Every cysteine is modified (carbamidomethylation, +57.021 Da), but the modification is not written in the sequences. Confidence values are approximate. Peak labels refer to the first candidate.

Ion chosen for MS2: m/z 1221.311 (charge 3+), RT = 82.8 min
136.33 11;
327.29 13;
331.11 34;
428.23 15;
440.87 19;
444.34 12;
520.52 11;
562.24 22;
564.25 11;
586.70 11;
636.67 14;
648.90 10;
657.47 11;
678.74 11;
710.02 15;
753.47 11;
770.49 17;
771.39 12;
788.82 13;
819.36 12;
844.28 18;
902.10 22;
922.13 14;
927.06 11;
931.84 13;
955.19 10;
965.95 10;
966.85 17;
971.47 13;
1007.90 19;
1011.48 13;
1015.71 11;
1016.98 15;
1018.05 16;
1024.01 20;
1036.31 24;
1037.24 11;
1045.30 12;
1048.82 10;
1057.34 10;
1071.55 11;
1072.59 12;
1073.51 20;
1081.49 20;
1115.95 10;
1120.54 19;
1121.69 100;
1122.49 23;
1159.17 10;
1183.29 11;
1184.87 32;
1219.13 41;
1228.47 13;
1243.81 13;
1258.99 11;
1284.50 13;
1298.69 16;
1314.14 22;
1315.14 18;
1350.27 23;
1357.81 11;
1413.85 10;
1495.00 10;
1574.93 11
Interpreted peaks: none made
Best match: none found
Precursor neutral mass: 3660.911 Da

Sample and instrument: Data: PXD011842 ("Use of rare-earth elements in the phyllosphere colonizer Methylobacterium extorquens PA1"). The sample is from Methylorubrum extorquens PA1. Conditions of this sample: strain: PA1; material: bacterial cells. Proteins were cut into peptides with trypsin. Peptides were fragmented with HCD and the spectra were recorded on Orbitrap Fusion. MS2 resolution: low (0.5 m/z tolerance).